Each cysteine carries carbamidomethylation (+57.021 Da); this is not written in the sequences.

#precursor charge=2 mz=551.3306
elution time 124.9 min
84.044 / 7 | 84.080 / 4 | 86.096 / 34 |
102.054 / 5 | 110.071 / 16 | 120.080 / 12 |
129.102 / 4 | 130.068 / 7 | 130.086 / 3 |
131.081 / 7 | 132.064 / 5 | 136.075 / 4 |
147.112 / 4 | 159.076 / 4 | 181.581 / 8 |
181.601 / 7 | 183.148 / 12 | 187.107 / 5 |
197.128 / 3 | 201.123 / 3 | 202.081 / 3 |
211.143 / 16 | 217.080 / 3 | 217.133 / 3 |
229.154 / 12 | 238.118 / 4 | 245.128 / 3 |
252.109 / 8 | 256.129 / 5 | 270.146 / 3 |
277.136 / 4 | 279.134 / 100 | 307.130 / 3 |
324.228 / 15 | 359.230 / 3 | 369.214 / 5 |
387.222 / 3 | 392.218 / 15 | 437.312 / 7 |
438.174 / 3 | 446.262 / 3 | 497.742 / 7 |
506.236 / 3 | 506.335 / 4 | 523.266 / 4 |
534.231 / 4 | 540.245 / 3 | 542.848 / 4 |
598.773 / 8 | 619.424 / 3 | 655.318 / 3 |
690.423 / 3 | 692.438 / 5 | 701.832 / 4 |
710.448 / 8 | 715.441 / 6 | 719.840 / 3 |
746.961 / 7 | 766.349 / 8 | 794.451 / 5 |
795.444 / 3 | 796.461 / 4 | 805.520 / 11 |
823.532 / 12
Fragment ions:
279.134 y2 +PY
392.218 y3 +L
715.441 y6 +PLL
187.107 b2 +VS
387.222 b4 +SL
710.448 b7 +PLL
823.532 b8 +L
256.129 b3-H2O
369.214 b4-H2O
692.438 b7-H2O
805.520 b8-H2O
359.230 a4
183.148 int. LP-CO
201.123 int. SL
211.143 int. LP
324.228 int. LPL
437.312 int. LPLL
86.096 L/I immonium
136.075 Y immonium
Assignment: VSSLPLLLPY
P(correct): 0.55
Neutral mass: 1100.647 Da

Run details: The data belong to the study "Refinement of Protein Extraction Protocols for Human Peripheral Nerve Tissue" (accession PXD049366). Biological source: Homo sapiens. The sample: material: sural nerve tissue, fresh frozen; extract: RIPA buffer then 8 M urea, Bullet Blender; dose: 4700 µg tissue. Digestion: trypsin. Spectra from Orbitrap Eclipse, fragmentation method HCD.